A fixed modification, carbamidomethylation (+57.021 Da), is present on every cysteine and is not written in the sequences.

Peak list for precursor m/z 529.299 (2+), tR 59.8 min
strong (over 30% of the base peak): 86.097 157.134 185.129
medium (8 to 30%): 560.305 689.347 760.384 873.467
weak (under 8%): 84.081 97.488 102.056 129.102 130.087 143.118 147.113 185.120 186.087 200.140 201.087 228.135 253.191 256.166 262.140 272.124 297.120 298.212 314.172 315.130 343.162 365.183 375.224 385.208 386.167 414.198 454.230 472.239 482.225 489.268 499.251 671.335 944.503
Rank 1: IAIAEANIDK
Probability correct: 99%
Alternatives: none
Intensity explained: 93%
Backbone bonds with an ion: 9 of 9
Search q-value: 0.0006
Peak assignments: [(147.113, "y1"), (262.140, "y2"), (375.224, "y3"), (489.268, "y4"), (560.305, "y5"), (689.347, "y6"), (760.384, "y7"), (873.467, "y8"), (944.503, "y9"), (185.129, "b2"), (298.212, "b3"), (129.102, "y1-18"), (130.087, "y1-17"), (472.239, "y4-17"), (671.335, "y6-18"), (157.134, "a2"), (186.087, "internal-AN"), (200.140, "internal-NI-28"), (201.087, "internal-AE"), (228.135, "internal-NI"), (256.166, "internal-AIA"), (272.124, "internal-AEA"), (297.120, "internal-EAN-18"), (314.172, "internal-IAE"), (315.130, "internal-EAN"), (343.162, "internal-NID"), (385.208, "internal-AIAE"), (386.167, "internal-AEAN"), (414.198, "internal-ANID"), (84.081, "immonium K-17"), (86.097, "immonium L/I"), (102.056, "immonium E")]

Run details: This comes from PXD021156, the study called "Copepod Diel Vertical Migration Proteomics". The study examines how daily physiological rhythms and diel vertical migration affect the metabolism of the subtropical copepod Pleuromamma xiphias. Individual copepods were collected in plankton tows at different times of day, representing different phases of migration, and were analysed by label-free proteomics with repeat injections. Sample conditions: organism: Pleuromamma xiphias; material: whole body (single copepod); setting: open ocean, subtropical Atlantic, plankton tow. Proteins were proteolysed with trypsin. MS instrument: Q Exactive | fragmentation: HCD.